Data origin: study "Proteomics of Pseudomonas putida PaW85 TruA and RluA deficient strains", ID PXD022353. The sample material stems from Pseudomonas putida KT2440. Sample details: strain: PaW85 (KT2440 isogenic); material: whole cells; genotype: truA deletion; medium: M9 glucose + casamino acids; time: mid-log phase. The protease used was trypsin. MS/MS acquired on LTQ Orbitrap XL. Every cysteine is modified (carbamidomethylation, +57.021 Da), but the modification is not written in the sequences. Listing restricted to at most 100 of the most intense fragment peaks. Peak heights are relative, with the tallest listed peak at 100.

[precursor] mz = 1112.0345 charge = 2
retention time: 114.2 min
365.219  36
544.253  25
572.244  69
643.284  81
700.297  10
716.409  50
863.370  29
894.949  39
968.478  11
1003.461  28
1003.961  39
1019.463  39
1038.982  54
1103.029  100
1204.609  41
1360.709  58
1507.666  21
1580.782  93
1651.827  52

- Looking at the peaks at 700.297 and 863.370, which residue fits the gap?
  Taking the difference yields 163.073, in agreement with tyrosine (Y), residue mass 163.063.

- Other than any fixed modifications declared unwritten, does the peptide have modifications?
  Nope.

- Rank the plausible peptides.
  GTEFHAGYGVGMGKDHTLFAK
How sure: 99%

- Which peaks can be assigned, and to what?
  1103.029 p-H2O++, 1580.782 y(15), 643.284 b(6), 572.244 b(5), 1360.709 y(13), 1038.982 b(20)++, 1651.827 y(16), 716.409 y(6), 1204.609 y(11), 1003.961 b(19)++ isotope, 1019.463 b(10), 894.949 y(17)++, 365.219 y(3), 863.370 b(8), 1003.461 b(19)++, 544.253 a(5), 1507.666 b(15), 968.478 y(18)++, 700.297 b(7)

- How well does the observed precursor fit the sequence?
  With a calculated m/z of 1112.0362, the error comes to -1.5 ppm.

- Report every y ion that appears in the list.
  y3, y6, y11, y13, y15, y16, y17 and y18.

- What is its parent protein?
  Large ribosomal subunit protein bL27 (rpmA, Q88Q09), residues 42 to 62.

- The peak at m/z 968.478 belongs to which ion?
  Peak at m/z 968.478, assigned y(18)++: the last 18 residues (FHAGYGVGMGKDHTLFAK), charge 2+.